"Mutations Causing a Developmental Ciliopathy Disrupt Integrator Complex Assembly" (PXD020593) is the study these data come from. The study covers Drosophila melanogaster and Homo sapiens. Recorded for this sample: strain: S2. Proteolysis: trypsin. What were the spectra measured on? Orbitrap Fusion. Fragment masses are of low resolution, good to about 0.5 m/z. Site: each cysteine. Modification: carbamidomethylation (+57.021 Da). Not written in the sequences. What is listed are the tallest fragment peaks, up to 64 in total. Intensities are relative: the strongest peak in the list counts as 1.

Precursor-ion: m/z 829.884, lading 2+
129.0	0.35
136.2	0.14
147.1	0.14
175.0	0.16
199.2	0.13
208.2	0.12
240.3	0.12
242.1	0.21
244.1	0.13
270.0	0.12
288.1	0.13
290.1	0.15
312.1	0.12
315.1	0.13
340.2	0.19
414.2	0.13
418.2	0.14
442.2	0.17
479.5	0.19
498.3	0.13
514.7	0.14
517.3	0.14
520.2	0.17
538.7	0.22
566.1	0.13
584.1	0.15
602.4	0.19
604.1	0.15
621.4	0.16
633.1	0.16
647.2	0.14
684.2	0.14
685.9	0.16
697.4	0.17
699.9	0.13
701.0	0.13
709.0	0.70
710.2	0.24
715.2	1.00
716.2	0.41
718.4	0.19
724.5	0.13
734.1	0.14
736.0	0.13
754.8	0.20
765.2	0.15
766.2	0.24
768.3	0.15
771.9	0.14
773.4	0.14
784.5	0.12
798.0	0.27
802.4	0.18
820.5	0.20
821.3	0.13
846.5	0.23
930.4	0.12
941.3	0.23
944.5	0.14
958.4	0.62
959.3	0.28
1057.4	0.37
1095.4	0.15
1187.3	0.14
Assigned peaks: 715.2 y6+, 958.4 y8+, 716.2 y6+ 13C, 1057.4 y9+, 959.3 y8+ 13C, 941.3 y8-NH3+, 602.4 b6+, 175.0 y1+, 584.1 b6-H2O+, 290.1 y2+, 684.2 b7-NH3+, 418.2 y3+, 517.3 y4+, 288.1 b3+, 270.0 b3-H2O+
Top hit: ASEANEVQDPTVQDR, 99%
Mods: none | Formula: C66H107N21O29 | Monoisotopic mass: 1657.7544 Da | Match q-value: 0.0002 | Measured neutral mass: 1657.753 Da | Stretches of unproven order: A1-E3, A4-E6, Q8-D9, P10-T11